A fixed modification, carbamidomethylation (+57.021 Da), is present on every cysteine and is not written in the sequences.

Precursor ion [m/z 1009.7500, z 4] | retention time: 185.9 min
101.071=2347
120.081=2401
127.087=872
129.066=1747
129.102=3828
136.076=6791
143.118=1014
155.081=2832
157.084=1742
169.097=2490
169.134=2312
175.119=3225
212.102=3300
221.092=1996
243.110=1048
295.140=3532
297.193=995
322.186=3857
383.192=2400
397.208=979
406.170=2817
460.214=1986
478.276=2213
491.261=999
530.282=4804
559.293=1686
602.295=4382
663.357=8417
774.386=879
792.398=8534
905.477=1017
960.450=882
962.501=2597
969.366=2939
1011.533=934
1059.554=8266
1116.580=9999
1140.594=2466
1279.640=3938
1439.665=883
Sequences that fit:
1. YGGQPVPNFPSKLQVEPAVDTSGVQCYGPGIEGQGVFR isolated at M+1 - 0.85
Molecular formula: C180H272N48O56S | Monoisotopic mass: 4033.9633 Da | Intensity explained: 78% | Protein match: Filamin-A (FLNA, P21333)
Fragment ions: Imm-Q at 101.071, Imm-F at 120.081, internal GP-CO at 127.087, Imm-Y at 136.076, internal GP at 155.081, internal PA at 169.097, y1 at 175.119, internal PN at 212.102, b2 at 221.092, internal GGQ at 243.110, y2 at 322.186, internal PAVD at 383.192, internal VEPA at 397.208, b4 at 406.170, y4 at 478.276, y10²⁺ at 530.282, b6 at 602.295, y6 at 663.357, y7-H2O at 774.386, y7 at 792.398, y8 at 905.477, b9 at 960.450, y9 at 962.501, y10 at 1059.554, y11 at 1116.580, y12 at 1279.640, y13 at 1439.665

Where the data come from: The origin of the sample is Homo sapiens. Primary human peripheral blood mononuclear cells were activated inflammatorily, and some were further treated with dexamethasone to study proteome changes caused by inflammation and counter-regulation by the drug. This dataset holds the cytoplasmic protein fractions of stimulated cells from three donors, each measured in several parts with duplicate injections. Protease used: trypsin. Ions fragmented via HCD.